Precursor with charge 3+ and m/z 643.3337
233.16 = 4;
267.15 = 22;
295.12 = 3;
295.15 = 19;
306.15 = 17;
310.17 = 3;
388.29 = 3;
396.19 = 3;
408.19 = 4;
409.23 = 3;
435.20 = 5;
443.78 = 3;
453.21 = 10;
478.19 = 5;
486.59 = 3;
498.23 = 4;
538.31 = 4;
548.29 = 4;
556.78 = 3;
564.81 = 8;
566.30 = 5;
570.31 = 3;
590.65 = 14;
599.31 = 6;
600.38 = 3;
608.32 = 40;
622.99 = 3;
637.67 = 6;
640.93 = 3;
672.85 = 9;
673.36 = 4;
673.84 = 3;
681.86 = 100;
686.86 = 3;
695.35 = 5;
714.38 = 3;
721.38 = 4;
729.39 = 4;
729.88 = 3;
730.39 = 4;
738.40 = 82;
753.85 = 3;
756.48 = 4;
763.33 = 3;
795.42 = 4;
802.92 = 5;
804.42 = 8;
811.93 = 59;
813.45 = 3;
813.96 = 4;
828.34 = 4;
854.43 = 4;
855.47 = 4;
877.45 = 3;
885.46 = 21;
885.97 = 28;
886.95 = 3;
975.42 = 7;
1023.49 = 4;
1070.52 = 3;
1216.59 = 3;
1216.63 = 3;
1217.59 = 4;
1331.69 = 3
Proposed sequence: SAFFLFSQDERPDIKK (confidence 0.99)
Mods: none | Precursor error: -2.4 ppm | Intensity explained: 75% | Backbone bonds with an ion: 8 of 15 | Measured neutral mass: 1926.979 Da | Peptide ends: one end was not made by the enzyme | Order taken from the database: S1-A2, Q8-E10, P12-K16
Peak identities: 295.15 internal FF | 306.15 b3 | 435.20 b4-H2O | 453.21 b4 | 478.19 internal FSQD | 498.23 internal DERP | 538.31 a5 | 548.29 b5-H2O | 564.81 y9²⁺ | 566.30 b5 | 590.65 y14³⁺ | 599.31 y10-H2O²⁺ | 600.38 y5 | 608.32 y10²⁺ | 637.67 p-NH3³⁺ | 672.85 y11-H2O²⁺ | 681.86 y11²⁺ | 695.35 b6-H2O | 729.39 y12-H2O²⁺ | 729.88 y12-NH3²⁺ | 738.40 y12²⁺ | 756.48 y6 | 802.92 y13-H2O²⁺ | 811.93 y13²⁺ | 885.46 y14²⁺ | 885.97 y14²⁺ iso1

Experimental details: Taxonomy: Adineta vaga. Sample details: material: whole animal soluble protein extract. Protease: trypsin. Analysis was carried out on timsTOF Pro.